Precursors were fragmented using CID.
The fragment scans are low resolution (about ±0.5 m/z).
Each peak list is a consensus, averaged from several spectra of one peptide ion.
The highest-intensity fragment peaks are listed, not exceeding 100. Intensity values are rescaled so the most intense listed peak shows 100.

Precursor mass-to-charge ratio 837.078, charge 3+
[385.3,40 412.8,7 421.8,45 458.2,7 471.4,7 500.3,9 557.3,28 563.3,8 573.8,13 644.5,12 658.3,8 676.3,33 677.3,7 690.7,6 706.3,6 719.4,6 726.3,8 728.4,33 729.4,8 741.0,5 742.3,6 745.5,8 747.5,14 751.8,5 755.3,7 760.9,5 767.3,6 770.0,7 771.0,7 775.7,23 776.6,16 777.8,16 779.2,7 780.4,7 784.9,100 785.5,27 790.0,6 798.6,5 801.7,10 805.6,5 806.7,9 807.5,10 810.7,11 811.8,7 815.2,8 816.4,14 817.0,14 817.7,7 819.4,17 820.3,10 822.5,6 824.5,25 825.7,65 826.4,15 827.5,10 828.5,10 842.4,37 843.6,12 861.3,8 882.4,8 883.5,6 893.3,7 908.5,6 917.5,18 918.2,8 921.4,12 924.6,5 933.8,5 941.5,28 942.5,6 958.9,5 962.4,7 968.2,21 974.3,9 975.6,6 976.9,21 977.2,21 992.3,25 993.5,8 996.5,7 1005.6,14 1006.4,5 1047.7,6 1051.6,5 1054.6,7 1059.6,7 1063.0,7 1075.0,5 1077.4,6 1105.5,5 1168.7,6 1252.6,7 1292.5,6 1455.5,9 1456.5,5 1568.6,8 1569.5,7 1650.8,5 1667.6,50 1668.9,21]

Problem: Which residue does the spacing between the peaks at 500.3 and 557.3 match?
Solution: Here the gap is 57.0, a match for glycine (G) with its residue mass of 57.0.

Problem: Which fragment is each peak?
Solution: y3 +PLR 385.3, y4 +D 500.3, y5 +G 557.3, y7 +TS 745.5, y8 +P 842.4, y8^2 421.8, y9 +V 941.5, y9^2 471.4, y10 +L 1054.6, y16^2 882.4, y17^2 +A 917.5, y18^2 +I 974.3, y19^2 +F 1047.7, b5 563.3, b6 +I 676.3, b7 +A 747.5, b8 +N 861.3, b9 +T 962.4, b10 +D 1077.4, b12 +SQ 1292.5, b13 +Y 1455.5, b13^2 728.4, b14 +L 1568.6, b14^2 784.9, b15 +V 1667.6, b18^2 +PTS 977.2, b19^2 +G 1005.6, b20^2 +D 1063.0, b6-H2O 658.3, b11-H2O^2 573.8, b15-NH3 1650.8, b18-H2O^2 968.2, b19-H2O^2 996.5, y15-NH3^2 or y15-H2O^2 816.4, b6 isotope 677.3, y8 isotope 843.6, y9 isotope 942.5, b13 isotope 1456.5, b14 isotope 1569.5

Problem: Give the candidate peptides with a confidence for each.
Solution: SEAQFIANTDSQYLVPTSGDPLR
ID confidence: 99%

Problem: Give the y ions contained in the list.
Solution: y3, y4, y5, y7, y8, y9, y10, y16, y17, y18 and y19.

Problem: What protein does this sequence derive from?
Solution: DNA-directed RNA polymerase I subunit rpa1 (rpa1, P15398), residues 661 to 683.

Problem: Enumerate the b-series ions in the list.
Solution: b5, b6, b7, b8, b9, b10, b12, b13, b14, b15, b18, b19 and b20.